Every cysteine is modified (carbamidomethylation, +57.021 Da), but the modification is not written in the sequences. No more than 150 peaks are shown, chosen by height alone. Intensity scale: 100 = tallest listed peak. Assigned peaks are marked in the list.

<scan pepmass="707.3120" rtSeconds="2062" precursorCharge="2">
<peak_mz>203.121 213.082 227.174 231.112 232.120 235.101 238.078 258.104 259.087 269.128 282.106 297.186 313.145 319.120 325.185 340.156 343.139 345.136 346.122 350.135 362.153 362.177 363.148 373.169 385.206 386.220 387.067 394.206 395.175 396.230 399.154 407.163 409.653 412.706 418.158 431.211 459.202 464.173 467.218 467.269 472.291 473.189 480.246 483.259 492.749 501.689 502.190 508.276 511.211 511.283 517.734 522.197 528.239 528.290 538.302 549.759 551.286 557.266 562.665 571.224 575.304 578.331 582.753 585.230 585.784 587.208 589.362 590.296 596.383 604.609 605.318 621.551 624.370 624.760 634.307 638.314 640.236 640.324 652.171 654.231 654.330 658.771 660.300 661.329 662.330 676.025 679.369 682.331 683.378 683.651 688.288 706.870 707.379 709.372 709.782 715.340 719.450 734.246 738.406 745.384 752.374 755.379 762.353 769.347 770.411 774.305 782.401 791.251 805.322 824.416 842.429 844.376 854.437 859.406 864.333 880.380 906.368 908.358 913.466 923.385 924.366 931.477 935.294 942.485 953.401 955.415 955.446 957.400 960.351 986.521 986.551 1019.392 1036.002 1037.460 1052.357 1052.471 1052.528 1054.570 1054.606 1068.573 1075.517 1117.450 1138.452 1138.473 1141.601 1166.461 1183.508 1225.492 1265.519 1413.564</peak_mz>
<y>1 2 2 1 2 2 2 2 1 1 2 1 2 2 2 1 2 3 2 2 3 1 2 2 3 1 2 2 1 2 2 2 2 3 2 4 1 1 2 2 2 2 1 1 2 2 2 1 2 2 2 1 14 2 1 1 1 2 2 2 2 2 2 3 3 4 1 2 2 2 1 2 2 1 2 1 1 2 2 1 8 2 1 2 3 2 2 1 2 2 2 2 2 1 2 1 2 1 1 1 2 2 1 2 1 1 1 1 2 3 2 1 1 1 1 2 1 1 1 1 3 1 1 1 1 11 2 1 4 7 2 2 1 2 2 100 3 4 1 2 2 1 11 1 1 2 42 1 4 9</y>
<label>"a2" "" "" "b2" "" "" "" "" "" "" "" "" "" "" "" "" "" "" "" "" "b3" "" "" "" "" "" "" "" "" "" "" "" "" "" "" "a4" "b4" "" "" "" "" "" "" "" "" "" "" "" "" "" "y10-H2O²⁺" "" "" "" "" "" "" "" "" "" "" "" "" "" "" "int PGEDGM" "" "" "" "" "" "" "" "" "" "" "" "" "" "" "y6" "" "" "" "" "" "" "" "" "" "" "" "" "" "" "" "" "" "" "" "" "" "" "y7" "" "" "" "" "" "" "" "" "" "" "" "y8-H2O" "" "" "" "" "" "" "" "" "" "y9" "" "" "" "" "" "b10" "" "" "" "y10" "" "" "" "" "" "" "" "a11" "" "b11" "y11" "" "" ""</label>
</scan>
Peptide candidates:
1. VMMPGEDGMAFTK	99%
PTMs: none
Monoisotopic mass: 1412.6138 Da
Precursor error: -3.1 ppm
Bonds covered: 7 of 12
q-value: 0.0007
Protein's organism: Caulobacter vibrioides
Observed mass: 1412.609 Da

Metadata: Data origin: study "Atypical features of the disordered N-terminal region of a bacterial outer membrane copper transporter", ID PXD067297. Taxon: Caulobacter vibrioides NA1000. Sample details: strain: NA1000; medium: PYE. The digestion used trypsin. What were the spectra measured on? timsTOF Pro.